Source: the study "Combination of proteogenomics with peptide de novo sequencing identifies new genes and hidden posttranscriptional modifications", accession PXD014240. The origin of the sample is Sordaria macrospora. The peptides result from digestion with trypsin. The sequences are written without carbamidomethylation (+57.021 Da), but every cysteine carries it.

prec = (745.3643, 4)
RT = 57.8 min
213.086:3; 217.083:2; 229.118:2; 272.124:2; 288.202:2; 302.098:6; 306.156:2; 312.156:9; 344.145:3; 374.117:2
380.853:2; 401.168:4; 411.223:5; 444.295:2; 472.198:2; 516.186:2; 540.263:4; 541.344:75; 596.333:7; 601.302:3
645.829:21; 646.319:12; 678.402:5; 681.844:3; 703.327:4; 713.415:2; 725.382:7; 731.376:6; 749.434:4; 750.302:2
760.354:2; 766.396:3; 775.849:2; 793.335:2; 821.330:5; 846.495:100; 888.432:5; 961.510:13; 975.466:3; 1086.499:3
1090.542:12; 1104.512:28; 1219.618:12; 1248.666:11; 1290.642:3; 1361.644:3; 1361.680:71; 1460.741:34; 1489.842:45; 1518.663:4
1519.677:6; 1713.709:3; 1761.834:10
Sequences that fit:
- GKPDVVEYSEIDDAVAAEEDPAHPGVLR, probability 0.99
Molecular formula: C129H200N34O47; Explained intensity: 80%; Order not shown by the fragments: G1-V6, G25-V26, L27-R28
Fragment annotation:
- 213.086: internal PD
- 217.083: internal SE
- 229.118: internal VE
- 272.124: internal AAE
- 288.202: y2
- 302.098: internal DDA
- 306.156: internal PAH
- 312.156: internal PDV
- 344.145: internal IDD
- 374.117: internal EED
- 401.168: internal DDAV
- 411.223: internal PDVV
- 444.295: y4
- 540.263: internal PDVVE
- 541.344: y5
- 596.333: b6
- 601.302: y11-H2O++
- 645.829: y12++
- 678.402: y6
- 703.327: internal PDVVEY
- 725.382: b7
- 749.434: y7
- 766.396: y15++
- 846.495: y8
- 888.432: b8
- 961.510: y9
- 975.466: b9
- 1086.499: b10-H2O
- 1090.542: y10
- 1104.512: b10
- 1219.618: y11
- 1290.642: y12
- 1361.680: y13
- 1460.741: y14
- 1761.834: y17